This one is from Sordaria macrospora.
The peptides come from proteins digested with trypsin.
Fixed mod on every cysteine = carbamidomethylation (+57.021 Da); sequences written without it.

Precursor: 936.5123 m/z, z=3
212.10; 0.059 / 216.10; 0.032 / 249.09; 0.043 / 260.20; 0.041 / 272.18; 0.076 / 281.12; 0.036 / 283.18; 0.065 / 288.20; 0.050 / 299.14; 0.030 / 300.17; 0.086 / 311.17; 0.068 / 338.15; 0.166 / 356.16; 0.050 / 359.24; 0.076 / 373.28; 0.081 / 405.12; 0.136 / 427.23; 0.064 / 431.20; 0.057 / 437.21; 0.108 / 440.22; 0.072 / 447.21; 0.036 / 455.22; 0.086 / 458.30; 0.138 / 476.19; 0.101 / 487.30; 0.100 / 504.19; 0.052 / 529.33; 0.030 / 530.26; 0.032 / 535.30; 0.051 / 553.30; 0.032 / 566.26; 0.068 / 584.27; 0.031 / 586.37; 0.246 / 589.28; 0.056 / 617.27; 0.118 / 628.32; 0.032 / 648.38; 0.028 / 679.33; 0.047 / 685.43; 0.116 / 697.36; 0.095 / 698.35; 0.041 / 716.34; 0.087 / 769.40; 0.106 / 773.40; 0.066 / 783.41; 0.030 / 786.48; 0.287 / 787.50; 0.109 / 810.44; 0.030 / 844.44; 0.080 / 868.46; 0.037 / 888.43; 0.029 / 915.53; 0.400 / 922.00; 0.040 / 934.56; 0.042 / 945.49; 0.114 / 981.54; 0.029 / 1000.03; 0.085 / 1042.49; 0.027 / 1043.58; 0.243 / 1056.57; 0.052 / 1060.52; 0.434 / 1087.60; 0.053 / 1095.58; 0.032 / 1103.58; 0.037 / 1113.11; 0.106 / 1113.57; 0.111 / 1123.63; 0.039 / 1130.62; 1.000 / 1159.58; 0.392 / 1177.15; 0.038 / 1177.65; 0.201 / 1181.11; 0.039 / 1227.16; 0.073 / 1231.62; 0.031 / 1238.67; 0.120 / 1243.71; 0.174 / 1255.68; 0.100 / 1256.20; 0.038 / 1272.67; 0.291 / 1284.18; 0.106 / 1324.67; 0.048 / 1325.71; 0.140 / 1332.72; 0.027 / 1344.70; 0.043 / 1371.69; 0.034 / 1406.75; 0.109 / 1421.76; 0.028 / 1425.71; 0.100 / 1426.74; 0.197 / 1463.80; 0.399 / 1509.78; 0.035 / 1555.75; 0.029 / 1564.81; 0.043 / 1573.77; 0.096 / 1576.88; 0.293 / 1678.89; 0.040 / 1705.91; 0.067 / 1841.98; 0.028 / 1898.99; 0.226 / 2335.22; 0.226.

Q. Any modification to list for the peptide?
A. No modification to report.

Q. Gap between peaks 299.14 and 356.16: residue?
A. Delta = 57.02; match: glycine (G) (residue mass 57.02).

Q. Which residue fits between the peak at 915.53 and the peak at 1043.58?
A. Between the peaks lies a gap of 128.05, matching glutamine (Q), for which the residue mass is 128.06.

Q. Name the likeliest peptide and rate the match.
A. SGPGGVEIIVGHQLGYISQETVVQALR
Match confidence: 90%
Also possible: none in contention

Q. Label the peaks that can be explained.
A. 212.10 -> int(GPG) | 216.10 -> int(SQ) | 281.12 -> b4-H2O | 288.20 -> y2 | 299.14 -> b4 | 311.17 -> int(PGGV) | 338.15 -> b5-H2O | 356.16 -> b5 | 359.24 -> y3 | 427.23 -> a6 | 437.21 -> b6-H2O | 440.22 -> int(PGGVE) | 455.22 -> b6 | 487.30 -> y4 | 553.30 -> int(PGGVEI) | 566.26 -> b7-H2O | 584.27 -> b7 | 586.37 -> y5 | 679.33 -> b8-H2O | 685.43 -> y6 | 697.36 -> b8 | 786.48 -> y7 | 810.44 -> b9 | 844.44 -> y15-NH3++ | 915.53 -> y8 | 1043.58 -> y9 | 1103.58 -> b12 | 1113.57 -> y10-NH3 | 1130.62 -> y10 | 1177.15 -> y21++ | 1243.71 -> y11 | 1344.70 -> b14 | 1406.75 -> y12 | 1463.80 -> y13 | 1564.81 -> b16 | 1576.88 -> y14 | 1841.98 -> y16 | 1898.99 -> y17

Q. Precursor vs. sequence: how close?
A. The computed m/z is 936.5065; the error is therefore +6.2 ppm.

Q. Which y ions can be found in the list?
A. y2, y3, y4, y5, y6, y7, y8, y9, y10, y11, y12, y13, y14, y16, y17 and y21.